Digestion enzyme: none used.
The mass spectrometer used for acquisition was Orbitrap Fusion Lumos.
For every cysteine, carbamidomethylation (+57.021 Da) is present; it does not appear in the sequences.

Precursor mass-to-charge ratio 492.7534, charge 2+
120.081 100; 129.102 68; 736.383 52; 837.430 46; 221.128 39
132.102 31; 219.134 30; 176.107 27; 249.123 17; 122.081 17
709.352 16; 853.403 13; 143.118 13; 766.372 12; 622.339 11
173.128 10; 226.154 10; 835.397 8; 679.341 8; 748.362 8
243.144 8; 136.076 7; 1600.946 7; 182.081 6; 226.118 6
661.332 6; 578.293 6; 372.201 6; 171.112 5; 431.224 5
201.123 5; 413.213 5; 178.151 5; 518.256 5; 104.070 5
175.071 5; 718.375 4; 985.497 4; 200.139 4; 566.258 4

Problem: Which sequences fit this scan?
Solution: FTNKSTSSL, firm, 99%

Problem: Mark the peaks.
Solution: 120.081: imm F, 736.383: y7, 837.430: y8, 221.128: a2, 132.102: y1, 219.134: y2, 249.123: b2, 853.403: b8, 766.372: b7, 622.339: y6, 835.397: b8-H2O, 679.341: b6, 748.362: b7-H2O, 243.144: internal NK, 661.332: b6-H2O, 578.293: b5, 431.224: internal TNKS, 201.123: y2-H2O, 175.071: internal SS, 718.375: y7-H2O